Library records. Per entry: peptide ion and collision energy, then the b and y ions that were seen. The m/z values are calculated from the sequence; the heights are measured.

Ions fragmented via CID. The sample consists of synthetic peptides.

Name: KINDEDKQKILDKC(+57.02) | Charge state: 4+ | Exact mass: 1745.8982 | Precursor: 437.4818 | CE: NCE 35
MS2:
971.479	2 "b8"
843.421	2 "b7"
753.367	6 "y12++"
720.888	5 "b12++"
715.326	4 "b6"
696.345	5 "y11++"
648.339	9 "y5"
638.832	3 "y10++"
606.833	3 "b10++"
600.299	8 "b5"
574.311	9 "y9++"
550.291	31 "b9++"
540.275	91 "y13+++"
535.254	58 "y4"
523.626	21 "b13+++"
516.797	9 "y8++"
502.580	28 "y12+++"
486.243	5 "b8++"
480.928	2 "b12+++"
471.256	13 "b4"
464.566	1 "y11+++"
452.750	5 "y7++"
426.224	23 "y10+++"
422.170	23 "y3"
404.891	15 "b10+++"
388.720	3 "y6++"
383.210	100 "y9+++"
367.196	2 "b9+++"
358.167	2 "b6++"
356.229	2 "b3"
344.867	22 "y8+++"
324.673	16 "y5++"
324.498	1 "b8+++"
307.143	7 "y2"
268.131	3 "y4++"
242.186	1 "b2"
179.048	6 "y1"
$$$$

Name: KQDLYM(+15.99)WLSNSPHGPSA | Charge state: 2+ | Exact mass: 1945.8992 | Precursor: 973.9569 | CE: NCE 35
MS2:
1690.753	3 "y15"
1673.774	2 "b14"
1616.753	2 "b13"
1575.726	2 "y14"
1462.642	2 "y13"
1382.641	3 "b11"
1299.579	3 "y12"
1295.609	2 "b10"
1181.566	2 "b9"
1152.543	5 "y11"
1094.534	4 "b8"
966.464	2 "y10"
929.433	100 "b16++"
909.909	19 "y16++"
885.917	9 "b15++"
853.380	9 "y9"
837.391	38 "b14++"
808.880	5 "b13++"
795.371	3 "b6"
788.367	2 "y14++"
766.348	3 "y8"
731.825	2 "y13++"
652.305	2 "y7"
648.335	2 "b5"
565.273	4 "y6"
547.771	3 "b8++"
468.220	3 "y5"
$$$$

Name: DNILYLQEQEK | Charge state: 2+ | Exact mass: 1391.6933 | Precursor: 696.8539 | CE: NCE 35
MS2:
1246.595	9 "b10"
1163.631	4 "y9"
1117.552	5 "b9"
1050.547	51 "y8"
989.494	8 "b8"
937.463	100 "y7"
860.451	10 "b7"
774.399	62 "y6"
732.393	23 "b6"
661.315	43 "y5"
619.309	29 "b5"
582.319	10 "y9++"
533.257	26 "y4"
525.777	2 "y8++"
456.245	27 "b4"
404.214	7 "y3"
387.703	3 "y6++"
343.161	37 "b3"
276.155	3 "y2"
230.077	18 "b2"
$$$$

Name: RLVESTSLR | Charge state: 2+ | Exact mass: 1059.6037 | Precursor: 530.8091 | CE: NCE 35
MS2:
904.510	67 "y8"
886.499	100 "b8"
791.426	74 "y7"
773.415	69 "b7"
692.357	36 "y6"
686.383	26 "b6"
585.336	8 "b5"
563.315	90 "y5"
498.303	100 "b4"
452.759	26 "y8++"
443.753	5 "b8++"
396.217	5 "y7++"
387.211	5 "b7++"
375.235	5 "y3"
369.261	21 "b3"
346.682	3 "y6++"
343.695	10 "b6++"
288.203	21 "y2"
270.192	10 "b2"
175.119	59 "y1"
$$$$

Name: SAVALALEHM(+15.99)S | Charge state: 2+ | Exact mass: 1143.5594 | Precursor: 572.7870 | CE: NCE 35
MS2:
1039.524	2 "b10"
986.498	7 "y9"
892.489	44 "b9"
887.429	35 "y8"
816.392	38 "y7"
755.430	41 "b8"
703.308	100 "y6"
632.271	81 "y5"
626.387	46 "b7"
529.271	6 "y10++"
520.266	65 "b10++"
519.187	70 "y4"
513.303	58 "b6"
493.752	22 "y9++"
446.748	12 "b9++"
444.218	4 "y8++"
442.266	49 "b5"
390.144	49 "y3"
329.182	19 "b4"
258.145	16 "b3"
253.085	16 "y2"
$$$$